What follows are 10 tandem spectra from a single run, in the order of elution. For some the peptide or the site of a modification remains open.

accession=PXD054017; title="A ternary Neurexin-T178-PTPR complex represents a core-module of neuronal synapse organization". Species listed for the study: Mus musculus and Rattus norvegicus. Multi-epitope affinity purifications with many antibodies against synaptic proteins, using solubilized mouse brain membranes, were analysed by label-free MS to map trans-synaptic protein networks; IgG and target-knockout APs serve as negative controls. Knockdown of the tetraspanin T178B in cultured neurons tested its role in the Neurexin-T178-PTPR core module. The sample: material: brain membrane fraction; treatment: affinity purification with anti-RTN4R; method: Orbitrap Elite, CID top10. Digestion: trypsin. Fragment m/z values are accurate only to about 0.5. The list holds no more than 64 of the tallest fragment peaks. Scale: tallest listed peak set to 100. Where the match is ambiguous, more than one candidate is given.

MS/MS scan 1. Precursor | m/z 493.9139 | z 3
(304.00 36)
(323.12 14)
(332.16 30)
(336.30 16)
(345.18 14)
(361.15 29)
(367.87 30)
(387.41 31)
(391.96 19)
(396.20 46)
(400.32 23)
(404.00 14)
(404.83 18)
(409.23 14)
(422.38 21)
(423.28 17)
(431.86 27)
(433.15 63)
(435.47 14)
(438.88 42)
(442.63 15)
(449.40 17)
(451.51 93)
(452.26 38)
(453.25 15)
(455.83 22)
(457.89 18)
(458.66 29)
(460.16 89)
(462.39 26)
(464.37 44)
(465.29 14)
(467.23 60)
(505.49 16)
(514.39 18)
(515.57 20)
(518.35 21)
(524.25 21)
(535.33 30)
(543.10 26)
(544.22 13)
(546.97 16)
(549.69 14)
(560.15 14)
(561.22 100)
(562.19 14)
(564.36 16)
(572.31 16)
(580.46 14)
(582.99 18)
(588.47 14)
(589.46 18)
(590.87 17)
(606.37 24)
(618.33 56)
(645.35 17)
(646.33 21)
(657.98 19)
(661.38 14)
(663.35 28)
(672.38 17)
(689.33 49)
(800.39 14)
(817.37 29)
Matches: {"QH[+57.0215]VLQQQQEER": "65%", "[+57.0215]-QHVLQQQQEER": "10%"}
The peaks do not settle the modification site.
Precursor neutral mass: 1478.720 Da
Peak identities under the best match: {"561.22": "y(4)", "451.51": "y(10)+++ or b(7)-H2O++", "460.16": "b(7)++", "433.15": "y(3)", "689.33": "y(5)", "396.20": "b(6)++", "332.16": "b(5)++", "535.33": "b(4)", "817.37": "y(6)", "663.35": "b(5)", "524.25": "b(8)++", "409.23": "y(6)++", "562.19": "y(4) isotope", "345.18": "y(5)++", "323.12": "b(2)"}

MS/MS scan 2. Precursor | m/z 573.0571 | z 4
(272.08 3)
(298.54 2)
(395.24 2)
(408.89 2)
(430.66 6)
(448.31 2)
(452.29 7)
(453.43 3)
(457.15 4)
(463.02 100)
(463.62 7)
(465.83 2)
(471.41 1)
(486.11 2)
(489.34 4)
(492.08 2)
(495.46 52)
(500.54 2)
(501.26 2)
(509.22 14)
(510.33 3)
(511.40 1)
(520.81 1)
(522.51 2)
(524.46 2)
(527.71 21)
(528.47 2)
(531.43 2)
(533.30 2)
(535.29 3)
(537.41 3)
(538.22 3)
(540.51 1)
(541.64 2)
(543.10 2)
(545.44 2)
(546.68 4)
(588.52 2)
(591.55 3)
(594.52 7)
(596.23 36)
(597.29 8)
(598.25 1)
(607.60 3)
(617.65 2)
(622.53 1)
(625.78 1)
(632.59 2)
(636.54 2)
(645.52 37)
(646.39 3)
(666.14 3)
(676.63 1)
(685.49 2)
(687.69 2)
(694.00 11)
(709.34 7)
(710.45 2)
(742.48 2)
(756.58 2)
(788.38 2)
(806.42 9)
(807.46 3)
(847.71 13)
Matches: no confident match
Precursor neutral mass: 2288.199 Da

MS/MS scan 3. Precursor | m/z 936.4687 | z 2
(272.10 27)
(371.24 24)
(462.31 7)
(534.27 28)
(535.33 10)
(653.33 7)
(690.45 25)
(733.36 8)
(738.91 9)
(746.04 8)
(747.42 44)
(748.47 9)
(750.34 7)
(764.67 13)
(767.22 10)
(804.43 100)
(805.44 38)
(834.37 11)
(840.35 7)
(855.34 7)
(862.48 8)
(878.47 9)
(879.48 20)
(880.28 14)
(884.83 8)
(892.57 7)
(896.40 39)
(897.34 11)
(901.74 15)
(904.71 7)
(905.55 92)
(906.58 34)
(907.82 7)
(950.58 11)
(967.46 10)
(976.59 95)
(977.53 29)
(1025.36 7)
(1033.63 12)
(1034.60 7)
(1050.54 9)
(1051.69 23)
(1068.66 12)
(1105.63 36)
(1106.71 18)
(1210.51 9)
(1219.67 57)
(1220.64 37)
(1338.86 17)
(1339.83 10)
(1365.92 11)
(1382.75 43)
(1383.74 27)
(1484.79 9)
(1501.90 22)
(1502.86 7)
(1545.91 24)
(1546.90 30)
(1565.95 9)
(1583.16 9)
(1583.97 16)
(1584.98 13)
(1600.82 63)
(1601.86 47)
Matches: {"INVYYNEATGGK[+27.9949]YVPR": "90%"}
Mods: formylation on K12
Explained intensity: 81%
Precursor neutral mass: 1870.923 Da
Peak identities: {"804.43": "y(7)", "976.59": "y(9)", "905.55": "y(8)", "1600.82": "b(14)", "1219.67": "y(11)", "1601.86": "b(14) isotope", "747.42": "y(6)", "1382.75": "y(12)", "896.40": "b(7)", "805.44": "y(7) isotope", "1220.64": "y(11) isotope", "1105.63": "y(10)", "906.58": "y(8) isotope", "977.53": "y(9) isotope", "534.27": "y(4)", "1383.74": "y(12) isotope", "272.10": "y(2)", "690.45": "y(5)", "1545.91": "y(13)", "371.24": "y(3)", "1501.90": "b(13)", "879.48": "b(7)-NH3", "1106.71": "y(10) isotope", "1338.86": "b(12)", "880.28": "b(7)-NH3 isotope", "1068.66": "b(9)", "897.34": "b(7) isotope", "950.58": "b(8)-NH3", "535.33": "y(4) isotope", "1339.83": "b(12) isotope", "967.46": "b(8)", "767.22": "b(6)", "878.47": "b(7)-H2O", "1484.79": "b(13)-NH3", "748.47": "y(6) isotope", "1050.54": "b(9)-H2O", "1502.86": "b(13) isotope", "653.33": "b(5)", "750.34": "b(6)-NH3", "462.31": "a(4)"}

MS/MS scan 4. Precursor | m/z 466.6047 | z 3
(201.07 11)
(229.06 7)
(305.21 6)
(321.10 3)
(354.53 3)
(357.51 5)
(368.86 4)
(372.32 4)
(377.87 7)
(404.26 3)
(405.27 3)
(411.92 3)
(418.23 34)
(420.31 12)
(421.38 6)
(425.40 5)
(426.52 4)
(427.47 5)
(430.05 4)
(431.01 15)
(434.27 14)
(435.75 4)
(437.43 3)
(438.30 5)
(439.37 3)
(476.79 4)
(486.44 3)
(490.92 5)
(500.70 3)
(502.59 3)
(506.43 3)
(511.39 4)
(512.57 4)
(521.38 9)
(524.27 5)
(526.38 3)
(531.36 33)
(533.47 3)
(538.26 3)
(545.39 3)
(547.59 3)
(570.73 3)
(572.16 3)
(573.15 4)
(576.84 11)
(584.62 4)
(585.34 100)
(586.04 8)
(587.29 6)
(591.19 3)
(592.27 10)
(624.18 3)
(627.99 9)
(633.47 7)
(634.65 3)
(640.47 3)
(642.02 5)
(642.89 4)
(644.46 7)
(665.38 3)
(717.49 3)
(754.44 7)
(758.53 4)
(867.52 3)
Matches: {"DLKPE[+57.0215]NLLLASK": "60%", "DLK[+57.0215]PENLLLASK": "10%"}
The peaks do not settle the modification site.
Precursor neutral mass: 1396.792 Da
Peak identities under the best match: {"585.34": "y(10)++", "418.23": "y(4)", "531.36": "y(5)", "434.27": "b(7)++", "201.07": "a(2)", "576.84": "y(10)-NH3++ or y(10)-H2O++", "521.38": "y(9)++", "229.06": "b(2)", "644.46": "y(6)", "754.44": "b(6)", "305.21": "y(3)", "758.53": "y(7)", "867.52": "b(7)"}

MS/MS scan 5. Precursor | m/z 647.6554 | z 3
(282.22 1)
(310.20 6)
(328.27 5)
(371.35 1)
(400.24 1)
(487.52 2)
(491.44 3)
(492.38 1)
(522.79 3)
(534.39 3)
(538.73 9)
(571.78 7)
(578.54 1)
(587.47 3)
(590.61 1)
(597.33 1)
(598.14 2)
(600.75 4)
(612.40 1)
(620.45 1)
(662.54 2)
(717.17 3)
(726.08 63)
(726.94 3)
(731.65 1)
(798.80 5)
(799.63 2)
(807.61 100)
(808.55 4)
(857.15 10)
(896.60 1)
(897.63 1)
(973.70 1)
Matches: {"[+27.9949]-ISVYYNEASSHKYVPR": "85%", "IS[+27.9949]VYYNEASSHKYVPR": "5%"}
The peaks do not settle the modification site.
Mods: formylation on the N-terminus
Explained intensity: 85%
Precursor neutral mass: 1939.944 Da
Peak identities under the best match: {"807.61": "y(13)++", "726.08": "y(12)++", "857.15": "y(14)++", "538.73": "y(13)+++", "310.20": "b(3)-H2O", "328.27": "b(3)", "600.75": "y(15)+++", "491.44": "b(4)", "587.47": "y(10)++", "717.17": "y(12)-H2O++", "534.39": "y(4)", "522.79": "y(9)++", "487.52": "y(8)++", "492.38": "b(4) isotope"}

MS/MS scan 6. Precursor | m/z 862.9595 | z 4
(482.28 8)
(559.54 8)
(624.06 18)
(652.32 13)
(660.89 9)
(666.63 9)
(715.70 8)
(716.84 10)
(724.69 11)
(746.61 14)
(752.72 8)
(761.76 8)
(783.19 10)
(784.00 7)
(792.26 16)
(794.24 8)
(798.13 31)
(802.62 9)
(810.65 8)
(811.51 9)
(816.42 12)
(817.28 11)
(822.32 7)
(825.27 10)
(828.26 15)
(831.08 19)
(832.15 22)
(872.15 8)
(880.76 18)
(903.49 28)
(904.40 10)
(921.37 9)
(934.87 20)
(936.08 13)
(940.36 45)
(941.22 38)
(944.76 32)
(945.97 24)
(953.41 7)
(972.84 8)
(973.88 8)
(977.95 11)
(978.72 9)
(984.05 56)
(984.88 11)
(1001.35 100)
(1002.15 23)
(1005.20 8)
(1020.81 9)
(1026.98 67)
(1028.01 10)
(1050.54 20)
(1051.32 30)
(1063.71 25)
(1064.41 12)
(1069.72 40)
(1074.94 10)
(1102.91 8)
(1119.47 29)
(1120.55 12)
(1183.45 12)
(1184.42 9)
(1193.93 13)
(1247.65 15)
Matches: {"ELQELQTIKQHVLQQQQEERQAQFALQR isolated at M+1": "90%"}
Mods: none
Explained intensity: 39%
Precursor neutral mass: 3447.809 Da (M+1 peak)
Peak identities: {"1001.35": "y(16)++", "1026.98": "y(25)+++", "1069.72": "y(26)+++", "944.76": "y(15)++", "1119.47": "y(18)++", "903.49": "y(22)+++", "1050.54": "y(17)++", "624.06": "y(10)++ or y(15)-H2O+++", "880.76": "y(14)++", "1247.65": "y(20)++", "746.61": "y(18)+++", "1183.45": "y(19)++", "816.42": "y(7)-NH3 or y(13)++", "724.69": "b(12)++", "752.72": "y(12)++", "482.28": "b(4)-H2O", "559.54": "y(9)++"}

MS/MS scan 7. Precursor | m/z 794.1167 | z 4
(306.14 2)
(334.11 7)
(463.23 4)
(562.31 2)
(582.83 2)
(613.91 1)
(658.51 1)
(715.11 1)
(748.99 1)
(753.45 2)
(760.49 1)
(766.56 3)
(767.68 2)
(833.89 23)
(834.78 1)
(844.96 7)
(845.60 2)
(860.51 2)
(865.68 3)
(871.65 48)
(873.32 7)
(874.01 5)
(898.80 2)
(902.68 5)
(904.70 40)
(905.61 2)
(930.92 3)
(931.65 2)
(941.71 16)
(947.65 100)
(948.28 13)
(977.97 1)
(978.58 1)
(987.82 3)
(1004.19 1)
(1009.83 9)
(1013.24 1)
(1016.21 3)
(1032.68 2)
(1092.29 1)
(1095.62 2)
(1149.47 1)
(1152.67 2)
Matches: {"FWEVISDEHGIDPTGTYH[+57.0215]GDSDLQLER": "45%", "FWEVISDEHGIDPTGTYHGD[+57.0215]SDLQLER": "15%"}
The peaks do not settle the modification site.
Precursor neutral mass: 3172.438 Da
Peak identities under the best match: {"947.65": "y(25)+++", "871.65": "y(23)+++", "904.70": "y(24)+++", "941.71": "y(25)-H2O+++", "1009.83": "y(26)+++", "334.11": "b(2)", "873.32": "y(15)++", "463.23": "b(3)", "987.82": "y(17)++", "1016.21": "y(18)++", "930.92": "y(16)++", "582.83": "y(15)+++", "562.31": "b(4)", "306.14": "a(2)"}

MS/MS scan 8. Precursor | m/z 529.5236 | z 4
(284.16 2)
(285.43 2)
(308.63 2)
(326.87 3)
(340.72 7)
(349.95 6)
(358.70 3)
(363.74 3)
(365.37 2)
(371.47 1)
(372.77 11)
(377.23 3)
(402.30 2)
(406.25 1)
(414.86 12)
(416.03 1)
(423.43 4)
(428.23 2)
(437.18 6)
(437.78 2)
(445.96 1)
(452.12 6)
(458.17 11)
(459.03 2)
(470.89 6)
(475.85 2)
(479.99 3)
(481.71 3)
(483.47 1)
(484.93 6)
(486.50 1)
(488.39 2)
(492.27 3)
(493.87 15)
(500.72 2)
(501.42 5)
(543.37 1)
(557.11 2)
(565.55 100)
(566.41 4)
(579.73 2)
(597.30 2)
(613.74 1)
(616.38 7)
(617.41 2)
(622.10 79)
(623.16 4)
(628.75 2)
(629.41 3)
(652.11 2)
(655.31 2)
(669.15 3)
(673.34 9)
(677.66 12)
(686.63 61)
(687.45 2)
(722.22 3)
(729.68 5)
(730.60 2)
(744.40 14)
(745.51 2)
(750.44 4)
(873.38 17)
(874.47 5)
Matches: {"[+27.9949]-GHYTEGAELVDSVLDVVRK": "85%"}
Mods: formylation on the N-terminus
Explained intensity: 72%
Precursor neutral mass: 2114.065 Da
Peak identities: {"565.55": "y(10)++", "622.10": "y(11)++", "686.63": "y(12)++", "873.38": "b(8)", "493.87": "b(9)++", "744.40": "b(7)", "677.66": "y(12)-H2O++ or y(18)+++", "414.86": "y(7)++", "372.77": "b(7)++", "458.17": "y(12)+++ or y(8)++", "673.34": "b(6)", "729.68": "y(6)", "501.42": "y(4)", "874.47": "b(8) isotope", "745.51": "b(7) isotope", "655.31": "b(6)-H2O", "730.60": "y(6) isotope"}

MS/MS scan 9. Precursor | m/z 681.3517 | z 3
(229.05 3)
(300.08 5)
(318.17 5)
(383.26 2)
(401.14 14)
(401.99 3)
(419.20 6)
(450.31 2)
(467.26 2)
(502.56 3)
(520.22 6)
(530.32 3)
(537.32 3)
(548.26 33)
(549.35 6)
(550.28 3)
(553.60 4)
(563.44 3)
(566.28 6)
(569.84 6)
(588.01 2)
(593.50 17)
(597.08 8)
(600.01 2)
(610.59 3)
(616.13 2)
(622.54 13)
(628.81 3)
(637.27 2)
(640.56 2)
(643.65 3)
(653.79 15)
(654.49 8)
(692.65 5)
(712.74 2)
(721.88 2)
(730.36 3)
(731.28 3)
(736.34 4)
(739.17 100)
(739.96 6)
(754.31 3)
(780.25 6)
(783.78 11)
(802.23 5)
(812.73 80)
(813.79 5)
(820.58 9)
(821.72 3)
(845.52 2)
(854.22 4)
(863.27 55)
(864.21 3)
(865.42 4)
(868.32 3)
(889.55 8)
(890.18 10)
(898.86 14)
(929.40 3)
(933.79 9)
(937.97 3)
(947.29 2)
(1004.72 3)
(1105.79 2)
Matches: {"[+27.9949]-MSATFIGNSTAIQELFKR": "85%"}
Mods: formylation on the N-terminus
Explained intensity: 75%
Precursor neutral mass: 2041.033 Da
Peak identities: {"739.17": "y(13)++", "812.73": "y(14)++", "863.27": "y(15)++", "548.26": "b(5)-H2O", "593.50": "y(16)-H2O+++", "653.79": "y(11)++", "401.14": "b(4)-H2O", "898.86": "y(16)++", "622.54": "y(17)-H2O+++", "933.79": "y(7)", "820.58": "y(6)", "889.55": "y(16)-H2O++", "597.08": "y(10)++", "419.20": "b(4)", "566.28": "b(5)", "549.35": "b(5)-H2O isotope", "692.65": "y(5)", "318.17": "b(3)", "736.34": "b(7)", "553.60": "y(9)++", "821.72": "y(6) isotope", "401.99": "b(4)-H2O isotope", "1004.72": "y(8)", "563.44": "y(4)", "450.31": "y(3)", "1105.79": "y(9)"}

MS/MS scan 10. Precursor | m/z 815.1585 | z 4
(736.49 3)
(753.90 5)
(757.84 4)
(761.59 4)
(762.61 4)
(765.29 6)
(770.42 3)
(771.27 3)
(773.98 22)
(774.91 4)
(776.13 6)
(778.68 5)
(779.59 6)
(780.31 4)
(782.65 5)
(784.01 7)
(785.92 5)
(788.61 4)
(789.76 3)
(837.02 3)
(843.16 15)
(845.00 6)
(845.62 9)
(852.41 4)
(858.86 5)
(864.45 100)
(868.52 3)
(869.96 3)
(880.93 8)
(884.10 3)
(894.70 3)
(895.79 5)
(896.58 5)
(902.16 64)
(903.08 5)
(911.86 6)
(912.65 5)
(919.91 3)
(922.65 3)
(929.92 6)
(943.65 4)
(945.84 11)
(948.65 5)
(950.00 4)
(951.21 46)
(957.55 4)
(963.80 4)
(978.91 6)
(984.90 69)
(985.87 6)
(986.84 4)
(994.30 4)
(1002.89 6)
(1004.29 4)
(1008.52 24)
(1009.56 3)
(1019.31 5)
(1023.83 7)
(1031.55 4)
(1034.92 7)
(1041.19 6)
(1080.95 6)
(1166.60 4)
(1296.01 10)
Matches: {"MSSTFIGNSTAIQELFKRISEQFTAM[+15.9949]FR isolated at M+1": "65%"}
Precursor neutral mass: 3256.605 Da (M+1 peak)
Peak identities: {"864.45": "b(16)++ or y(22)+++", "984.90": "y(25)+++", "902.16": "y(23)+++", "951.21": "y(24)+++ or y(15)-H2O++", "1008.52": "b(10)-H2O", "1296.01": "y(22)++", "1009.56": "b(10)-H2O isotope"}